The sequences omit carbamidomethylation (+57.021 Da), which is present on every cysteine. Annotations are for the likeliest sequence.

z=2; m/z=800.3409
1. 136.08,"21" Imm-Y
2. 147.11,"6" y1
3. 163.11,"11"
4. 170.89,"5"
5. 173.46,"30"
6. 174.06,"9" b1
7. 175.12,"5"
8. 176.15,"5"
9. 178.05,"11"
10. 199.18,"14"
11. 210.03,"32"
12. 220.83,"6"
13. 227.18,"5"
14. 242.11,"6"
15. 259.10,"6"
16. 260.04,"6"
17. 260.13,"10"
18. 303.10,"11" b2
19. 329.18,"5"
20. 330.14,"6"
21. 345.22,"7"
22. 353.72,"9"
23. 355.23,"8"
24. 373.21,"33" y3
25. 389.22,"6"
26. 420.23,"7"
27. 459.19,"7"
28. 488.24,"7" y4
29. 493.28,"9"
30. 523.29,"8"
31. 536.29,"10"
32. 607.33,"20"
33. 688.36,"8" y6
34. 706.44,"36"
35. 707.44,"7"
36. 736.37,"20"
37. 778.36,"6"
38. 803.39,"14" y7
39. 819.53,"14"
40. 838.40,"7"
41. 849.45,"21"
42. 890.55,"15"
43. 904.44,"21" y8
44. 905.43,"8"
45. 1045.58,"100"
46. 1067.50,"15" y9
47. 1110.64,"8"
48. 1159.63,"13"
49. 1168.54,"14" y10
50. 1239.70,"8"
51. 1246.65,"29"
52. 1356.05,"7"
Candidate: [Acetyl]-MEETYTDSLDPEK, 99%
PTMs: acetylation on the N-terminus | Chemical formula: C67H102N14O29S | Monoisotopic mass: 1598.6658 Da | Error: +0.9 ppm | Backbone bonds with an ion: 10 of 12 | Source protein: Gametocyte-specific factor 1 (GTSF1, Q8WW33) | Position in protein: 1-13 | Organism: Homo sapiens | Neutral mass: 1598.667 Da | Stretches of unproven order: S8-L9, P11-E12
Looks chimeric with: LLQSNPVLEAFGNAK (2+), giving b2 227.18, b3 355.23, y4 389.22, y5 536.29, y6 607.33, y7 736.37, y8 849.45, y10 1045.58, y12 1246.65

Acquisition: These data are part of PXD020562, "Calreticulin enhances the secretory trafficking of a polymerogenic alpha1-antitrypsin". Taxonomy: Homo sapiens. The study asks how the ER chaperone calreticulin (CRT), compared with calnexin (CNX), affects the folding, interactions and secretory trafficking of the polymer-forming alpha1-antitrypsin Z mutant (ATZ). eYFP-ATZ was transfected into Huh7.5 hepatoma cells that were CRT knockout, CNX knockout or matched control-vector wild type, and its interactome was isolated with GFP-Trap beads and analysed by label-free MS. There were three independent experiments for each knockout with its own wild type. Sample details: strain: Huh7.5; material: hepatoma cells; treatment: transfected with eYFP-ATZ; extract: GFP-Trap pull-down of eYFP-ATZ. The peptides result from digestion with trypsin. MS/MS fragmentation: HCD.